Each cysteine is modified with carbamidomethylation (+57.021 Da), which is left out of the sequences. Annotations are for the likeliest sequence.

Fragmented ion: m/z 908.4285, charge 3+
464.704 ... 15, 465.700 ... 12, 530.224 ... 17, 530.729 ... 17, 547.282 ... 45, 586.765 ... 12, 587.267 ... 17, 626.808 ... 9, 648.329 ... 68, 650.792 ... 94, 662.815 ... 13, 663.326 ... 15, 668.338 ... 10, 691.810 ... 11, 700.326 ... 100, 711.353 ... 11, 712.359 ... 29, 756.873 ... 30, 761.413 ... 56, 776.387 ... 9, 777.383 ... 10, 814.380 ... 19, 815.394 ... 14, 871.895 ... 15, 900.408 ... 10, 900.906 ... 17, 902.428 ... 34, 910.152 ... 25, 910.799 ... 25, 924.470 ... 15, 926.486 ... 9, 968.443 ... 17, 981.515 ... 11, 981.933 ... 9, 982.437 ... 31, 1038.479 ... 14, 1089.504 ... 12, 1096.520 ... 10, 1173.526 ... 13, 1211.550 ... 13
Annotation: {"y5": 547.282, "y6 +T": 648.329, "y7 +L": 761.413, "y8 +Y": 924.470, "y10 +DG": 1096.520, "y11 +D": 1211.550, "y12^2 +L": 662.815, "y13^2 +V": 712.359, "y14^2 +Q": 776.387, "b8^2": 464.704, "b9^2 +M": 530.224, "b10^2 +L": 586.765, "b11^2 +Q": 650.792, "b12^2 +V": 700.326, "b13^2 +L": 756.873, "b14^2 +D": 814.380, "b15^2 +D": 871.895, "b16^2 +G": 900.408, "b17^2 +Y": 981.933, "b18^2 +L": 1038.479, "b12-17^2": 691.810, "prec-18^3": 902.428, "b9^2+i": 530.729, "b10^2+i": 587.267, "b16^2+i": 900.906}
Plausible peptides:
1. AHPDVFNM[Oxidation]MLQVLDDGYLTDSLGR, 0.75
2. AHPDVFNMM[Oxidation]LQVLDDGYLTDSLGR, 0.25

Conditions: The sample originates from Flavobacterium sp. F52. Sample details: material: whole cells; medium: minimal A medium with glucose. Cleaved with trypsin. Data acquired on Orbitrap Fusion.